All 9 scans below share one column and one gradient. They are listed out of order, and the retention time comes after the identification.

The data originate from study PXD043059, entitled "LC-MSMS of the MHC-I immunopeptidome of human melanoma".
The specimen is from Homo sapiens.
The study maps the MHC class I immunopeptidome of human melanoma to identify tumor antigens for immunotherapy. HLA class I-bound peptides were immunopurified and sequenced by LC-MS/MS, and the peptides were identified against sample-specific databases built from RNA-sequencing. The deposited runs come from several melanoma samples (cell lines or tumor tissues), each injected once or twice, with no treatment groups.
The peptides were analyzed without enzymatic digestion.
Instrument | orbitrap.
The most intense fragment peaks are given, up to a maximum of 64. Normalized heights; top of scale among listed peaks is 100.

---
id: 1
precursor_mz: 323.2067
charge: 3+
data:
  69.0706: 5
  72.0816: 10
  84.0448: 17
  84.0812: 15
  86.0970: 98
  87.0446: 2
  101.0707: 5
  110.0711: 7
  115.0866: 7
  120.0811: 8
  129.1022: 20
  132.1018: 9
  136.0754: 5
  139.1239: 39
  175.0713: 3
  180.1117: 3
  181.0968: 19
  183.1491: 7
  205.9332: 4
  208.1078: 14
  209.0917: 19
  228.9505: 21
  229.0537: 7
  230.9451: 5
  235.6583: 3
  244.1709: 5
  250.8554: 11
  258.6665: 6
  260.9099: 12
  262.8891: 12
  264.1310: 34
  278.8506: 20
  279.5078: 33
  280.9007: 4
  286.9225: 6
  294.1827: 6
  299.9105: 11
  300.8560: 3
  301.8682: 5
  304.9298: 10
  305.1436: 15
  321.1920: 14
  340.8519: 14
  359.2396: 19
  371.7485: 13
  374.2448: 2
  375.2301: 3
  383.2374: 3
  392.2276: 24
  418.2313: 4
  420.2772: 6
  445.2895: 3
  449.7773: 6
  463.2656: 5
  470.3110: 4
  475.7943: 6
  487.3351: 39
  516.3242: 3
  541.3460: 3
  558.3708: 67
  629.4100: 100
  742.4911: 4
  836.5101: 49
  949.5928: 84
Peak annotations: 132.1018: y1 | 359.2396: y3 | 487.3351: y4 | 244.1709: y4^2 | 558.3708: y5 | 629.4100: y6 | 742.4911: y7 | 371.7485: y7^2 | 420.2772: y8^2 | 383.2374: b7^2 | 836.5101: b8 | 470.3110: y4-17 | 235.6583: y4-17^2 | 541.3460: y5-17 | 208.1078: b2-18 | 209.0917: b2-17 | 321.1920: b3-18 | 392.2276: b4-18 | 463.2656: b5-18 | 101.0707: a1 | 84.0448: immonium Q-17 | 84.0812: immonium K-17 | 86.0970: immonium L/I
Peptide: QPLAAKRAL
Probability: 0.99
RT: 36.7 min

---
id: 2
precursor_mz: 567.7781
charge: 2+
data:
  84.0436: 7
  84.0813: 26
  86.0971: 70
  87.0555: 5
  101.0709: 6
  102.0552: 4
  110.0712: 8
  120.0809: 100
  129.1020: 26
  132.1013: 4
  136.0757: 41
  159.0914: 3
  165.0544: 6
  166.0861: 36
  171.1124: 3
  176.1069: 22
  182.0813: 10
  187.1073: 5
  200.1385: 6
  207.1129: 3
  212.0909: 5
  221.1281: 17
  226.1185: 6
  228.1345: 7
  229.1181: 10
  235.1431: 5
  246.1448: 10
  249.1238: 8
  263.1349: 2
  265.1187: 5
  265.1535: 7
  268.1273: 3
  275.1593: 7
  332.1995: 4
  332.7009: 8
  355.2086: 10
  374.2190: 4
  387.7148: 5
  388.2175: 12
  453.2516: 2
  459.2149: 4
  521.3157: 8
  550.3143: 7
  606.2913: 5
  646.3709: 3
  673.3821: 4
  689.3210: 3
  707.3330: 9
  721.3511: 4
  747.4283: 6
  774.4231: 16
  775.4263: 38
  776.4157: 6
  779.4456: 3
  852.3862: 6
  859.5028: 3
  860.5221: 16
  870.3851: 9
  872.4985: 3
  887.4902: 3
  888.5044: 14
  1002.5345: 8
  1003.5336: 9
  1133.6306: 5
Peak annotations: 166.0861: y1 | 265.1535: y2 | 249.1238: b2 | 606.2913: b5 | 707.3330: b6 | 870.3851: b7 | 689.3210: b6-18 | 852.3862: b7-18 | 221.1281: a2 | 84.0813: immonium K-17 | 87.0555: immonium N | 120.0809: immonium F | 136.0757: immonium Y
Peptide: FTDNKTYVF
Probability: 0.99
RT: 67.1 min

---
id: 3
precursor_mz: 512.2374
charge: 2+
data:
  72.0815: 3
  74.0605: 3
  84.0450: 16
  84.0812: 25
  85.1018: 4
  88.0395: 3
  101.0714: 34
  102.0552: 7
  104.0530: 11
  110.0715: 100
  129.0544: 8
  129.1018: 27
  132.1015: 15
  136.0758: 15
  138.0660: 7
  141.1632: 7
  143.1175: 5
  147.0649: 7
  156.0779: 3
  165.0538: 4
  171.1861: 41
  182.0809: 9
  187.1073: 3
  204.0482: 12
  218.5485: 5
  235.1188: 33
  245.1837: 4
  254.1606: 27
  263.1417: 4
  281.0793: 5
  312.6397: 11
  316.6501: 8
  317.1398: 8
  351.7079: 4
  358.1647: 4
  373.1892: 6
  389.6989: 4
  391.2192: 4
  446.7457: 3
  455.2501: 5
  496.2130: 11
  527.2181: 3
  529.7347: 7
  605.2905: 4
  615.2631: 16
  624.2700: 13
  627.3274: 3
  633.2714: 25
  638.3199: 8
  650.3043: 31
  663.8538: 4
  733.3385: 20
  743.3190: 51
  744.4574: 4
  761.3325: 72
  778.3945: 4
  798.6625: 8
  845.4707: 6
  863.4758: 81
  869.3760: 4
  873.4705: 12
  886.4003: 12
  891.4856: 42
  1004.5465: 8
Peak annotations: 132.1015: y1 | 263.1417: y2 | 886.4003: y8 | 235.1188: b2 | 496.2130: b5 | 633.2714: b6 | 317.1398: b6^2 | 761.3325: b7 | 373.1892: y3-18 | 869.3760: y8-17 | 615.2631: b6-18 | 743.3190: b7-18 | 733.3385: a7 | 624.2700: int(PSSSHQ) | 84.0450: immonium Q-17 | 101.0714: immonium Q | 104.0530: immonium M | 110.0715: immonium H
Peptide: HPSSSHQML
Probability: 0.99
RT: 28.4 min

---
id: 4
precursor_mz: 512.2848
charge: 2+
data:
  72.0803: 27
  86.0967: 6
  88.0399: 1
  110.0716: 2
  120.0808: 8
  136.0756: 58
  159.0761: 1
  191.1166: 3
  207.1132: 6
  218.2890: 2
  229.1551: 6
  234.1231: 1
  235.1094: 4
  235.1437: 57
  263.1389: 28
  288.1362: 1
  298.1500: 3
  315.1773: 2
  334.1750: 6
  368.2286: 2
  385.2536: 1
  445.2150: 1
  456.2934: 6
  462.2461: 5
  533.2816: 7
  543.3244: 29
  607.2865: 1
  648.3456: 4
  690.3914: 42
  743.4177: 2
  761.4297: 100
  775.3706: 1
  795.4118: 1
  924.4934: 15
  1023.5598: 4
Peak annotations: 229.1551: y2 | 385.2536: y3 | 456.2934: y4 | 543.3244: y5 | 690.3914: y6 | 761.4297: y7 | 924.4934: y8 | 263.1389: b2 | 334.1750: b3 | 795.4118: b7 | 368.2286: y3-17 | 743.4177: y7-18 | 235.1437: a2 | 1023.5598: precursor | 159.0761: int(SA) | 207.1132: int(YA-28) | 235.1094: int(YA) | 315.1773: int(SAR) | 462.2461: int(FSAR) | 72.0803: immonium V | 86.0967: immonium L/I | 120.0808: immonium F | 136.0756: immonium Y
Peptide: VYAFSARPL
Probability: 0.99
RT: 71.7 min

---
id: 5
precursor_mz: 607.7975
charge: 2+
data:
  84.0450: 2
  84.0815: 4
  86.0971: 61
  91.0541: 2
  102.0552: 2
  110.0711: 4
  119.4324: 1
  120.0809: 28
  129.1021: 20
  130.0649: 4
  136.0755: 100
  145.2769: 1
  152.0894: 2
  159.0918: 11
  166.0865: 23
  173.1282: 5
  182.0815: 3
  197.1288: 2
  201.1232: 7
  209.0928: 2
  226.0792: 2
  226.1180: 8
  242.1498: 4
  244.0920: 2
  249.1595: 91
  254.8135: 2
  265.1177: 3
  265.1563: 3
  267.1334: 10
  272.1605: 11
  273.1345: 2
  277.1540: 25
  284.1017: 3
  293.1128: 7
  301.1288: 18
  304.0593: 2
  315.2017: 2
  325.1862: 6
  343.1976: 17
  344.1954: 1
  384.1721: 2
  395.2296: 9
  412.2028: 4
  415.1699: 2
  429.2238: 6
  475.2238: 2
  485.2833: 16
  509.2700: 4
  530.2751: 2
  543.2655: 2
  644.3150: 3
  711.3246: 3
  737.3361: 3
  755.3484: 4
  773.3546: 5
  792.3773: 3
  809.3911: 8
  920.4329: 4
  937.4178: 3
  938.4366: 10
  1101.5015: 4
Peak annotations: 166.0865: y1 | 267.1334: y2 | 395.2296: y3 | 509.2700: y4 | 809.3911: y6 | 938.4366: y7 | 1101.5015: y8 | 277.1540: b2 | 792.3773: y6-17 | 920.4329: y7-18 | 249.1595: a2 | 244.0920: int(EN) | 265.1177: int(YE-28) | 273.1345: int(NW-28) | 293.1128: int(YE) | 301.1288: int(NW) | 344.1954: int(NKT) | 415.1699: int(NWN) | 429.2238: int(WNK) | 530.2751: int(WNKT) | 543.2655: int(NWNK) | 84.0450: immonium E-18 | 84.0815: immonium K-17 | 86.0971: immonium L/I | 102.0552: immonium E | 120.0809: immonium F | 136.0755: immonium Y | 159.0918: immonium W
Peptide: LYENWNKTF
Probability: 0.99
RT: 72.4 min

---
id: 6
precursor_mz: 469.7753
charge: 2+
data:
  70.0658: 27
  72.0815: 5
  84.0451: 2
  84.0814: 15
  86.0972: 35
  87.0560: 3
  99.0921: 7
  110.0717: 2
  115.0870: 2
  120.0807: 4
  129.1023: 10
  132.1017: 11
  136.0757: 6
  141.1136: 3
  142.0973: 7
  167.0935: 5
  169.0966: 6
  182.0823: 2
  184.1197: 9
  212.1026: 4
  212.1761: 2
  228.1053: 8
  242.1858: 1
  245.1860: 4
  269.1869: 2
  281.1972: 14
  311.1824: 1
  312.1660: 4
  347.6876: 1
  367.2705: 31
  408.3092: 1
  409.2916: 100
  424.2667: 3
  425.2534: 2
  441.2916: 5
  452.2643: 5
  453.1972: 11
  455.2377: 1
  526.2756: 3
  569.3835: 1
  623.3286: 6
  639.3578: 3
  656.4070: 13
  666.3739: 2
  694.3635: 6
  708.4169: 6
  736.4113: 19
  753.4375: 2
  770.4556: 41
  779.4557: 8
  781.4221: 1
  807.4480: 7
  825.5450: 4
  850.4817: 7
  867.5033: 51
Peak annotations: 132.1017: y1 | 245.1860: y2 | 569.3835: y5 | 656.4070: y6 | 770.4556: y7 | 867.5033: y8 | 169.0966: b2 | 526.2756: b5 | 623.3286: b6 | 312.1660: b6^2 | 694.3635: b7 | 347.6876: b7^2 | 807.4480: b8 | 753.4375: y7-17 | 850.4817: y8-17 | 425.2534: y8-18^2 | 779.4557: a8 | 212.1026: int(PN) | 455.2377: int(PNSR) | 70.0658: immonium P | 86.0972: immonium L/I | 87.0560: immonium N
Peptide: APNSRPALL
Probability: 0.99
RT: 55.5 min

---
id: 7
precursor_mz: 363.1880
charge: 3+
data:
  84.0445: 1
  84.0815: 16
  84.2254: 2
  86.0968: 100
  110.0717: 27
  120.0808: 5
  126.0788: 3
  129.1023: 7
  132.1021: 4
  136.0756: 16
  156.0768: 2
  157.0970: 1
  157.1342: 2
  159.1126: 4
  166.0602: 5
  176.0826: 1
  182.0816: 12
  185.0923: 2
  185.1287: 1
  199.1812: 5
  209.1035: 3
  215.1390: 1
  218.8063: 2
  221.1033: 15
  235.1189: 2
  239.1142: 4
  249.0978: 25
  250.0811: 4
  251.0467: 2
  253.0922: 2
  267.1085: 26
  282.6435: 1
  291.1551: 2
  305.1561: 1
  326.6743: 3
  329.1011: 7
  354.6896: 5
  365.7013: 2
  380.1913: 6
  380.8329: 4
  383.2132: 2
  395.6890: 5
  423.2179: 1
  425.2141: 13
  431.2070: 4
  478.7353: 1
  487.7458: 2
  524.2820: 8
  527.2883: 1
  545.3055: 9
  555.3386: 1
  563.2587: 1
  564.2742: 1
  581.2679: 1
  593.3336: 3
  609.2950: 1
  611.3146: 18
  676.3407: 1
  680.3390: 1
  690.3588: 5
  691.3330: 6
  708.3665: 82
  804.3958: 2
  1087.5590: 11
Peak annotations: 182.0816: y1 | 425.2141: y3 | 524.2820: y4 | 611.3146: y5 | 708.3665: y6 | 354.6896: y6^2 | 423.2179: y7^2 | 487.7458: y8^2 | 380.1913: b3 | 564.2742: b5 | 282.6435: b5^2 | 690.3588: y6-18 | 691.3330: y6-17 | 478.7353: y8-18^2 | 215.1390: a2 | 1087.5590: precursor | 157.0970: int(PS-28) | 185.0923: int(PS) | 235.1189: int(HP) | 239.1142: int(EH-28) | 249.0978: int(EH-18) | 267.1085: int(EH) | 84.0445: immonium E-18 | 86.0968: immonium L/I | 110.0717: immonium H | 136.0756: immonium Y
Peptide: LEHPSVSRY
Probability: 0.99
RT: 39.2 min

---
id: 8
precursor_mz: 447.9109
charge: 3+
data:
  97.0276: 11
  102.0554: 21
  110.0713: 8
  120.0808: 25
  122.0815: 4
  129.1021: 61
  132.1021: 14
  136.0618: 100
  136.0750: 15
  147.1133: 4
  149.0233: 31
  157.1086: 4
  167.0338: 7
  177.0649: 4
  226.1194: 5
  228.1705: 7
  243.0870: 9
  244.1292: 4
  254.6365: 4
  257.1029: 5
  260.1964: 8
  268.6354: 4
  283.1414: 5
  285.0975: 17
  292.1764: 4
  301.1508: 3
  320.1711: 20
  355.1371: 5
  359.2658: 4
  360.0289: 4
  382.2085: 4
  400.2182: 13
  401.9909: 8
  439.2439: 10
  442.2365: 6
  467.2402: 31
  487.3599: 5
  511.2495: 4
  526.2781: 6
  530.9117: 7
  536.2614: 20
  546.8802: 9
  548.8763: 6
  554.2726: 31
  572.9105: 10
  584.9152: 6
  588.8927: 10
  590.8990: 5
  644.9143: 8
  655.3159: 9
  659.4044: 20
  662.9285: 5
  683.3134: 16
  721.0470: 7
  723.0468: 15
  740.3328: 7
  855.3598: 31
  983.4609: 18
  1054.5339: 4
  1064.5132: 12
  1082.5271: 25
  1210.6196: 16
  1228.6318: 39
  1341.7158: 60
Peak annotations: 132.1021: y1 | 260.1964: y2 | 359.2658: y3 | 487.3599: y4 | 659.4044: y6 | 320.1711: b2 | 467.2402: b3 | 554.2726: b4 | 683.3134: b5 | 740.3328: b6 | 855.3598: b7 | 983.4609: b8 | 1082.5271: b9 | 1210.6196: b10 | 536.2614: b4-18 | 268.6354: b4-18^2 | 1064.5132: b9-18 | 292.1764: a2 | 439.2439: a3 | 526.2781: a4 | 655.3159: a5 | 1054.5339: a9 | 442.2365: precursor-17^3 | 1341.7158: precursor | 301.1508: int(GDK) | 400.2182: int(GDKV) | 102.0554: immonium E | 120.0808: immonium F | 136.0750: immonium Y
Peptide: RYFSEGDKVKI
Probability: 0.99
RT: 49.6 min

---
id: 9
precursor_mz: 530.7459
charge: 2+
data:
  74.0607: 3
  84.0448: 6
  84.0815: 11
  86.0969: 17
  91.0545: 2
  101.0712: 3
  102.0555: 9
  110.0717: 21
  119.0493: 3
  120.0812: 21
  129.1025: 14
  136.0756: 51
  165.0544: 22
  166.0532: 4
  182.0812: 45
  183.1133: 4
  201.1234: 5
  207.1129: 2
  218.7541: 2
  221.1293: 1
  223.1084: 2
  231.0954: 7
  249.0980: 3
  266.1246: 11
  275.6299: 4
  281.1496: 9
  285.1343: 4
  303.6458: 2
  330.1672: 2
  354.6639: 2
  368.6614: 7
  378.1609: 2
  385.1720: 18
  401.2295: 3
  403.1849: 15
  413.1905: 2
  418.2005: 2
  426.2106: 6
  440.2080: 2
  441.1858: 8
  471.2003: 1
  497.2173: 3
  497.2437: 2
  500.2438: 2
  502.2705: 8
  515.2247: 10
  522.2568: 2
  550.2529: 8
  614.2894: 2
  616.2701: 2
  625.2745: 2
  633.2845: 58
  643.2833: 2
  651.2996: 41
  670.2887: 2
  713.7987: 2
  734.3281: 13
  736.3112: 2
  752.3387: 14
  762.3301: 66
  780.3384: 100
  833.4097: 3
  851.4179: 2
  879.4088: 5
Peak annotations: 182.0812: y1 | 281.1496: y2 | 266.1246: b2 | 403.1849: b3 | 550.2529: b4 | 275.6299: b4^2 | 651.2996: b5 | 780.3384: b6 | 879.4088: b7 | 440.2080: b7^2 | 249.0980: b2-17 | 385.1720: b3-18 | 633.2845: b5-18 | 762.3301: b6-18 | 522.2568: a4 | 851.4179: a7 | 231.0954: int(TE) | 285.1343: int(HF) | 330.1672: int(TEV) | 413.1905: int(QHF) | 515.2247: int(HFTE) | 74.0607: immonium T | 84.0448: immonium E-18 | 101.0712: immonium Q | 102.0555: immonium E | 110.0717: immonium H | 120.0812: immonium F | 136.0756: immonium Y
Peptide: HQHFTEVY
Probability: 0.99
RT: 44.2 min